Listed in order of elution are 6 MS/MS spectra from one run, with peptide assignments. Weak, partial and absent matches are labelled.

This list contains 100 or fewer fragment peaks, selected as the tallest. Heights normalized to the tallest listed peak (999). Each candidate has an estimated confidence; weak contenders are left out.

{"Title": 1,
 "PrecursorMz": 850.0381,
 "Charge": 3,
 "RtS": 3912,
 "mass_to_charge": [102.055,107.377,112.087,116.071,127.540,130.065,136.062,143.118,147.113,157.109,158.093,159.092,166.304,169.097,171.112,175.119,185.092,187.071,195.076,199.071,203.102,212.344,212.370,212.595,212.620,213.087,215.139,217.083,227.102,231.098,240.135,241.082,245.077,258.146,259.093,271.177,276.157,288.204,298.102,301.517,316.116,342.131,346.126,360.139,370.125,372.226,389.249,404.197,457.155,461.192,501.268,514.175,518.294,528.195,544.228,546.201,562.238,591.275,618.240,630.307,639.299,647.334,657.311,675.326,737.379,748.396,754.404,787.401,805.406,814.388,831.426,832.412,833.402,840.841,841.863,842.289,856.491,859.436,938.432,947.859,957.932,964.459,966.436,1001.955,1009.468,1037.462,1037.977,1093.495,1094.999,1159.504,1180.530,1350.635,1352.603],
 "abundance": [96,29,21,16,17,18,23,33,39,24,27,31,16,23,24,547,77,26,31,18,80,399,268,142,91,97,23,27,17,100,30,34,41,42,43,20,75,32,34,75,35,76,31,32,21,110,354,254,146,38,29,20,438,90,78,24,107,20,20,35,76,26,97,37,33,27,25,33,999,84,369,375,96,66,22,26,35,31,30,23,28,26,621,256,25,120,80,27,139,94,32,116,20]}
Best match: ETEDAAPTRPQEE(cam)SEETWEEK
Estimated confidence: 10%
Close rivals: ETEDAAPTRPQEESE(cam)ETWEEK 10%; ETEDAAPTRPQEESEE(cam)TWEEK 10%; ETEDAAPTRPQE(cam)ESEETWEEK 10%
Annotation, taking the likeliest candidate:
966.436 → y(15)(2+)
1001.955 → y(16)(2+)
457.155 → b(4)-H2O
1094.999 → y(18)(2+)
1037.462 → y(8)
231.098 → b(2)
213.087 → b(2)-H2O
102.055 → a(1)
1159.504 → y(19)(2+)
528.195 → b(5)-H2O
203.102 → y(3)(2+)
342.131 → b(3)-H2O
276.157 → y(2)
258.146 → y(2)-H2O
147.113 → y(1)
316.116 → internal EDA
298.102 → internal EDA-H2O
360.139 → b(3)
159.092 → W immonium
346.126 → internal TED
240.135 → internal AAP
957.932 → y(15)-NH3(2+)
546.201 → b(5)
112.087 → R-NH3 immonium
591.275 → y(4)

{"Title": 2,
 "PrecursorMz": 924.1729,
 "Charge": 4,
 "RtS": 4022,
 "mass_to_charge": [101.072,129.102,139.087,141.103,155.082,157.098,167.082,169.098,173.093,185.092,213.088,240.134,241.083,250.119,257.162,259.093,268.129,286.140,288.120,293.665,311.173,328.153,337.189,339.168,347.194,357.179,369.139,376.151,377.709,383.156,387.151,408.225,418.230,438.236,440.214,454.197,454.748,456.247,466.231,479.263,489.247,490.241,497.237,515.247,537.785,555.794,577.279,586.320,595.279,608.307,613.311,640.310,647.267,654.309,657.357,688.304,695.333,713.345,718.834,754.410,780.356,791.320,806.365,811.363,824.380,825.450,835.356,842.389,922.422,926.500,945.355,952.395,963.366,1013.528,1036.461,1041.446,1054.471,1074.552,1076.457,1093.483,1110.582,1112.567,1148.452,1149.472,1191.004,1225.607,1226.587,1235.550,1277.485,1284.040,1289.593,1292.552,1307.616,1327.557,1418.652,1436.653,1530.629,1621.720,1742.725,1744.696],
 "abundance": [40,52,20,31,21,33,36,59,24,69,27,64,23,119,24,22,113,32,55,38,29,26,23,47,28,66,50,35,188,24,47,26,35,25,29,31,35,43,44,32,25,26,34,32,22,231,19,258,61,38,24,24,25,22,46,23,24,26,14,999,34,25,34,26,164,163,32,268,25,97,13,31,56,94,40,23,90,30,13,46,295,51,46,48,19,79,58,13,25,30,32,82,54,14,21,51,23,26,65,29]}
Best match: EEQKPTEPN(deam)GPVEGQGDGSSGSQTADPSTAPAPAAAEK
Estimated confidence: 98%
Molecular formula: C151H237N43O65 | Explained intensity: 81% | Taxon: Gallus gallus
Annotation:
754.410 → y(8)
1110.582 → y(12)
842.389 → b(7)
586.320 → y(6)
555.794 → y(12)(2+)
377.709 → y(8)(2+)
824.380 → b(7)-H2O
825.450 → y(9)
268.129 → internal VEG-H2O
926.500 → y(10)
1013.528 → y(11)
1054.471 → b(9)
1292.552 → b(26)(2+)
1225.607 → y(13)
185.092 → internal PS
357.179 → b(6)(2+)
240.134 → internal APA
595.279 → b(5)-NH3
169.098 → internal AP
288.120 → internal TAD
1307.616 → b(12)
129.102 → y(1)-H2O
1436.653 → b(13)
369.139 → b(3)-H2O
387.151 → b(3)
1093.483 → b(10)-H2O
657.357 → y(7)
466.231 → internal PN(deam)GPV
456.247 → internal KPTE
1036.461 → b(9)-H2O
101.072 → Q immonium
293.665 → y(6)(2+)
167.082 → internal PS-H2O
418.230 → y(4)
454.748 → y(10)-H2O(2+)
497.237 → b(4)-H2O
157.098 → internal PS-CO
515.247 → b(4)
1289.593 → b(12)-H2O
286.140 → internal VEG
479.263 → internal PAPAAA
141.103 → internal AP-CO
1284.040 → b(26)-NH3(2+)
311.173 → internal APAA
440.214 → internal PAAAE
347.194 → y(3)
213.088 → internal PN(deam)
328.153 → internal PTE
1621.720 → b(15)
713.345 → b(6)
811.363 → b(15)(2+)
408.225 → internal PAPAA
695.333 → b(6)-H2O
173.093 → internal TA
613.311 → y(13)(2+)
640.310 → y(14)-NH3(2+)
257.162 → internal QK
241.083 → b(2)-H2O
337.189 → internal APAP
1041.446 → b(21)(2+)
259.093 → b(2)
654.309 → b(12)(2+)
1418.652 → b(13)-H2O
155.082 → internal GP
1191.004 → b(24)-NH3(2+)
718.834 → b(13)(2+)
1076.457 → b(22)-NH3(2+)

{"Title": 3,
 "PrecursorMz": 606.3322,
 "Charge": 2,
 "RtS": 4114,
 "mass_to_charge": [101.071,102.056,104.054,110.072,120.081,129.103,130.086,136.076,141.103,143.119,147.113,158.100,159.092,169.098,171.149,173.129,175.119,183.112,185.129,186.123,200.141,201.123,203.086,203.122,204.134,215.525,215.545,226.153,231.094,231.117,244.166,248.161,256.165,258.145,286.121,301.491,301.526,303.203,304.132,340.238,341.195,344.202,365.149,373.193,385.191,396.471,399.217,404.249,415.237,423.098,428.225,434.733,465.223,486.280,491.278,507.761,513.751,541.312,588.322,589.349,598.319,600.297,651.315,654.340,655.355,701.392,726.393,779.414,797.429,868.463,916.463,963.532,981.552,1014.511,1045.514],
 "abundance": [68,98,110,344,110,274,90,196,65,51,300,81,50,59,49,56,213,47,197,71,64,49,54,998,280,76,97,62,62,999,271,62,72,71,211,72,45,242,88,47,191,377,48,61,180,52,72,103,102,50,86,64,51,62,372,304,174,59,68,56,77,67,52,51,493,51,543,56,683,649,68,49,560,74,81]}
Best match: MVLAAAGGISH(cam)K
Estimated confidence: 75%
Annotation:
231.117 → b(2)
203.122 → a(2)
797.429 → y(8)
868.463 → y(9)
981.552 → y(10)
726.393 → y(7)
655.355 → y(6)
344.202 → b(3)
491.278 → y(10)(2+)
110.072 → H immonium
147.113 → y(1)
129.103 → y(1)-H2O
185.129 → internal LA
341.195 → y(2)
104.054 → M immonium
415.237 → b(4)
130.086 → y(1)-NH3
428.225 → y(3)
256.165 → internal LAA
399.217 → y(8)(2+)
258.145 → internal GIS
434.733 → y(9)(2+)
486.280 → b(5)
541.312 → y(4)
779.414 → y(8)-H2O
173.129 → internal IS-CO
963.532 → y(10)-H2O
201.123 → internal IS
183.112 → internal IS-H2O

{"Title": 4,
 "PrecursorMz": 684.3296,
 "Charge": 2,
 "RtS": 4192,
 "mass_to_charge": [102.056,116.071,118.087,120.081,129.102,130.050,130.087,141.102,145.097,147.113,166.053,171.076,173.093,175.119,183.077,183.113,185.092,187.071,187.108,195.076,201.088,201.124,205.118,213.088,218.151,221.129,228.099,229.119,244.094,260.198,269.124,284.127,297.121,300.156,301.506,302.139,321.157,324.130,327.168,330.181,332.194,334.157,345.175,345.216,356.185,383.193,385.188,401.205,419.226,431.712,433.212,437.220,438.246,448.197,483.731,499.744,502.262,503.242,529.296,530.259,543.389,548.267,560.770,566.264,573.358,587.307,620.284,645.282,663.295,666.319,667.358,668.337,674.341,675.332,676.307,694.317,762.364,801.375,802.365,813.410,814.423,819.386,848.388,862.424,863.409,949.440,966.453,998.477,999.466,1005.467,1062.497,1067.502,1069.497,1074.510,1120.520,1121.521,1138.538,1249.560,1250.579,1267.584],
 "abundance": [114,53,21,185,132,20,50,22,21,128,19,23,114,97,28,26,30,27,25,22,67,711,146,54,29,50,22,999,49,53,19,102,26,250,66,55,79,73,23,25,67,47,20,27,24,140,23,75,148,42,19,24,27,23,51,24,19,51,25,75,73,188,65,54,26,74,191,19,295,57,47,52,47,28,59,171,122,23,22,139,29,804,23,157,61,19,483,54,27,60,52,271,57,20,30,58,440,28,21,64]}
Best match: EGHLEQPAE(me)GTSV
Estimated confidence: 40%
Annotation:
694.317 → b(6)
862.424 → b(8)
205.118 → y(2)
102.056 → a(1)
324.130 → b(3)
1005.467 → b(9)
676.307 → b(6)-H2O
566.264 → b(5)
1062.497 → b(10)
503.242 → b(9)(2+)
674.341 → y(7)
431.712 → b(8)(2+)
675.332 → parent-H2O(2+)
187.071 → b(2)
187.108 → y(2)-H2O
437.220 → b(4)
118.087 → y(1)
1250.579 → b(12)
345.175 → y(4)-H2O

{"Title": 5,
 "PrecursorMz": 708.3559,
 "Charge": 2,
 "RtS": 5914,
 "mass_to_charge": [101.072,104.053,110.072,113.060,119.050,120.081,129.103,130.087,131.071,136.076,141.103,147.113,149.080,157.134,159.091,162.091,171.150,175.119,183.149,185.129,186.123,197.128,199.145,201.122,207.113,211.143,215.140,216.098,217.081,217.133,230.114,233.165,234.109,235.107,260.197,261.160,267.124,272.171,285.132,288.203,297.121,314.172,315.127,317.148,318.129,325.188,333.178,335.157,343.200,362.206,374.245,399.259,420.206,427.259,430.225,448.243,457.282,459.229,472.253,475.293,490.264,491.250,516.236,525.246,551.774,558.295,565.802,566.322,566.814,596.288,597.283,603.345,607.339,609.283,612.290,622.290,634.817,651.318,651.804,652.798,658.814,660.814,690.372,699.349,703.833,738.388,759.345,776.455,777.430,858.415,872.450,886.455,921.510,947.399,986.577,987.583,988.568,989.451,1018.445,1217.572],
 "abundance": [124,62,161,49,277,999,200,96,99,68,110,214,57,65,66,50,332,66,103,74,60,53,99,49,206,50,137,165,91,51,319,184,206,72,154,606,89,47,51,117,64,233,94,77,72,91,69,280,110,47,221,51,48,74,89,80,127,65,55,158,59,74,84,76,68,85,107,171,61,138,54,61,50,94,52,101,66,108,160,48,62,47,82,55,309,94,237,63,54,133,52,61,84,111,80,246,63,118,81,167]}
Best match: VVDLMVHMASK(cam)E
Estimated confidence: 75%
Annotation:
171.150 → a(2)
759.345 → y(6)
314.172 → b(3)
1217.572 → y(10)
110.072 → H immonium
858.415 → y(7)
989.451 → y(8)
622.290 → y(5)
199.145 → b(2)
609.283 → y(10)(2+)
558.295 → b(5)
491.250 → y(4)
427.259 → b(4)
333.178 → y(2)
551.774 → y(9)(2+)
634.817 → b(11)(2+)
104.053 → M immonium
658.814 → y(11)(2+)
699.349 → parent-H2O(2+)
399.259 → a(4)
420.206 → y(3)

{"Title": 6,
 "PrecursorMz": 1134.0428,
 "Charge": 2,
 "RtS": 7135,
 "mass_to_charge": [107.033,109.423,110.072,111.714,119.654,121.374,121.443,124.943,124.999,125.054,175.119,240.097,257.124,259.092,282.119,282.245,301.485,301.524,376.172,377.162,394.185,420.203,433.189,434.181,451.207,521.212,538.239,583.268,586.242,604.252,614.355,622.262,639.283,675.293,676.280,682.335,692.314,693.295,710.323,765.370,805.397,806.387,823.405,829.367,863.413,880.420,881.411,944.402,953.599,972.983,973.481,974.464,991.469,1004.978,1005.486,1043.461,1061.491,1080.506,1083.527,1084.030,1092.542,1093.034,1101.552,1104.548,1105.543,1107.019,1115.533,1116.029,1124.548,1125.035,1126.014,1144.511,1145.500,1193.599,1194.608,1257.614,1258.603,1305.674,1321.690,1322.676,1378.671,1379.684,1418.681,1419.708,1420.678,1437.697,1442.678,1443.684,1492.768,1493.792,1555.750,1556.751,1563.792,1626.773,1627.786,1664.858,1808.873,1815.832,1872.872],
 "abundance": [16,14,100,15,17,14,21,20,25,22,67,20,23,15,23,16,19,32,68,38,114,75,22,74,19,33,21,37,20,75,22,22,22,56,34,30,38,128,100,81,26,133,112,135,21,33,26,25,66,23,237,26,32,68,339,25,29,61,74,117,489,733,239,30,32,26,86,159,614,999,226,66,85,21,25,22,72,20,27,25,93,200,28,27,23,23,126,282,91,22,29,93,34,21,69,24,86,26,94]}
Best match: QQHGSTAIGQ(deam)ITVDM(ox)VYGGMR as its M+1 isotope
Estimated confidence: 85%
Molecular formula: C94H152N28O33S2 | Explained intensity: 55% | Taxon: Gallus gallus
Annotation:
1125.035 → parent-NH3(2+)
1124.548 → parent-H2O(2+)
1005.486 → y(19)(2+)
1443.684 → y(13)
973.481 → y(19)-CH4SO(2+)
829.367 → y(7)
806.387 → b(8)-NH3
693.295 → b(7)-NH3
394.185 → b(3)
823.405 → b(8)
110.072 → H immonium
710.323 → b(7)
1872.872 → y(18)
1556.751 → y(14)
765.370 → y(7)-CH4SO
420.203 → y(4)
434.181 → b(4)-NH3
1627.786 → y(15)
376.172 → b(3)-H2O
175.119 → y(1)
1144.511 → y(10)
377.162 → b(3)-NH3
692.314 → b(7)-H2O
583.268 → y(5)
1563.792 → y(15)-CH4SO
521.212 → b(5)-NH3
880.420 → b(9)
1105.543 → b(11)-NH3
991.469 → b(10)-H2O
1104.548 → b(11)-H2O
682.335 → y(6)
1419.708 → b(14)-H2O
805.397 → b(8)-H2O
1043.461 → y(9)
1194.608 → y(11)-CH4SO 13C
944.402 → y(8)
1322.676 → b(13)
1437.697 → b(14)
1420.678 → b(14)-NH3
257.124 → b(2)
282.119 → internal HGS
1257.614 → y(11)
622.262 → b(6)-NH3
433.189 → b(4)-H2O
639.283 → b(6)
1193.599 → y(11)-CH4SO
538.239 → b(5)
863.413 → b(9)-NH3
240.097 → b(2)-NH3
451.207 → b(4)

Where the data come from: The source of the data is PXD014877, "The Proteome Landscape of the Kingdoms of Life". Automated in-StageTip (PreOmics iST) lysis, reduction and alkylation at 95 °C, trypsin/LysC digestion; eukaryotic peptides fractionated into 8 high-pH reversed-phase fractions; nanoLC on uPAC micropillar columns, label-free DDA on Q Exactive HF-X. The sample: organism: Gallus gallus; fraction: high-pH fraction 7. Protease used: trypsin. Peptides were fragmented with HCD.